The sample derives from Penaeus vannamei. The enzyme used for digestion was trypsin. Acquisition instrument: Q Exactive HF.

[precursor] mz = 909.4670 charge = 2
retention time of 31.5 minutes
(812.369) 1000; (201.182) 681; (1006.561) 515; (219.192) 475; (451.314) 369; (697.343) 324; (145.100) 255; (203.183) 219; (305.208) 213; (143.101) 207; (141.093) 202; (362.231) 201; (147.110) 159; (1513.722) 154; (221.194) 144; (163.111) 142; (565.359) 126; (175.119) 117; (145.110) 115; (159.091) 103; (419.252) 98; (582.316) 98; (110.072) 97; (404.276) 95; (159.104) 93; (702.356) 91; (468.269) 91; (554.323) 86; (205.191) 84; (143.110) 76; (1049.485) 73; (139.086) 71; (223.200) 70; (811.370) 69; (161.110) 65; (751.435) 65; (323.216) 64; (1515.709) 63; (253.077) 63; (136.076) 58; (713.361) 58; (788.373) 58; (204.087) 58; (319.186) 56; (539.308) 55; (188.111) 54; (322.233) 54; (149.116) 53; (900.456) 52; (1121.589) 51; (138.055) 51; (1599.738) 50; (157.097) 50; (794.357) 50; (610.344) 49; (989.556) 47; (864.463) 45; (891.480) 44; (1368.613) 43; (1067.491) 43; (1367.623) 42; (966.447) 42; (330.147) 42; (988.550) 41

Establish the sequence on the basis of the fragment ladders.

A neutral mass of 1816.919 Da follows from the precursor at m/z 909.4670 with charge 2+.

The y ions, taken from the C-terminus, build up from water plus a proton (19.018):
y1 451.314: +432.296 = K(+304.21)
y2 565.359: +114.045 = N
y3 751.435: +186.076 = W
y? 1006.561: +255.126 = a gap that this step does not resolve
y? 1121.589: +115.028 = D
Difference between MH+ and the last y ion: 696.34 = a gap that this step does not resolve

b series, reading in from the N-terminus, initial value a proton (1.007):
b1 362.231: +361.224 = G with the terminal +304.21
b2 419.252: +57.021 = G
b3 582.316: +163.064 = Y
b4 697.343: +115.027 = D
b5 812.369: +115.026 = D
b7 966.447: +154.078 = a gap (could be G + P, in either order)
b8 1067.491: +101.044 = T
b10 1367.623: +300.132 = a gap (could be H + Y, or N + W, in either order)
Last b ion to whole peptide (MH+, less water): 432.29 = K(+304.21)

These singly charged ions give only part of the sequence: [iTRAQ8plex]-GGYDD{154.078}TWNK[iTRAQ8plex].

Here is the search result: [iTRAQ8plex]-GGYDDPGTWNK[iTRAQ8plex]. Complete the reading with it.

The gap of 154.078 is PG, calculated 154.074.
Total: 1816.921 Da calculated, 1816.919 Da from the precursor.

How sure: 0.99
Annotation: 136.076 is Imm-Y | 159.091 is Imm-W | 362.231 is b1 | 419.252 is b2 | 451.314 is y1 | 554.323 is a3 | 565.359 is y2 | 582.316 is b3 | 697.343 is b4 | 751.435 is y3 | 794.357 is b5-H2O | 812.369 is b5 | 900.456 is precursor-H2O++ | 966.447 is b7 | 988.550 is y6-H2O | 989.556 is y6-H2O isotope | 1006.561 is y6 | 1049.485 is b8-H2O | 1067.491 is b8 | 1121.589 is y7 | 1367.623 is b10